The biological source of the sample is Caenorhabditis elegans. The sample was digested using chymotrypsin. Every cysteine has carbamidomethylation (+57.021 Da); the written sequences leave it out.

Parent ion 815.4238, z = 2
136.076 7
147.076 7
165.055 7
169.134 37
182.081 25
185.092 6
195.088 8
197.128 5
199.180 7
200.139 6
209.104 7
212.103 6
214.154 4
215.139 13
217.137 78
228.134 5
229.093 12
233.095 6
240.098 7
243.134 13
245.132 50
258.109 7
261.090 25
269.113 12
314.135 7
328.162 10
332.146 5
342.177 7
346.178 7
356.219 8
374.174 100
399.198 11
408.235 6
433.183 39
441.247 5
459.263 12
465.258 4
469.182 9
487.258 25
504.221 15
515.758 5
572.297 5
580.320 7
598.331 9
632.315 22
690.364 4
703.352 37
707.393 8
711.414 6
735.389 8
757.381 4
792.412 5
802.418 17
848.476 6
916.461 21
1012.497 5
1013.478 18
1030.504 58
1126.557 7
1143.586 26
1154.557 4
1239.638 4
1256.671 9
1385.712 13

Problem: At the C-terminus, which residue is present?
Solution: It is tyrosine (Y).

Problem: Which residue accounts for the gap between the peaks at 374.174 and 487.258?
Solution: The spacing comes out at 113.084. That corresponds to leucine or isoleucine (L/I), residue mass 113.084.

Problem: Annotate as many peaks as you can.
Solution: 374.17 b_3; 217.14 a_2; 1030.50 y_10; 245.13 b_2; 433.18 y_4; 703.35 y_7; 1143.59 y_11; 182.08 y_1; 487.26 b_4; 261.09 int. ME; 632.32 y_6; 916.46 y_9; 1013.48 y_10-NH3; 802.42 y_8; 504.22 y_5; 215.14 int. EL-CO; 1385.71 y_13; 243.13 int. EL; 229.09 int. NN; 459.26 a_4; 399.20 int. NNVA; 328.16 int. NNV; 1256.67 y_12; 356.22 int. ELI; 195.09 int. HG; 1126.56 y_11-NH3; 342.18 int. INN; 136.08 immonium Y; 346.18 a_3; 209.10 int. AH; 408.24 int. AKAH; 233.10 int. ME-CO; 200.14 int. AK; 441.25 int. INNV; 228.13 int. IN; 572.30 y_11^2+; 515.76 y_10^2+; 1239.64 y_12-NH3

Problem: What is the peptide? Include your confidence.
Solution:
#1 IMELINNVAKAHGGY, probability 99%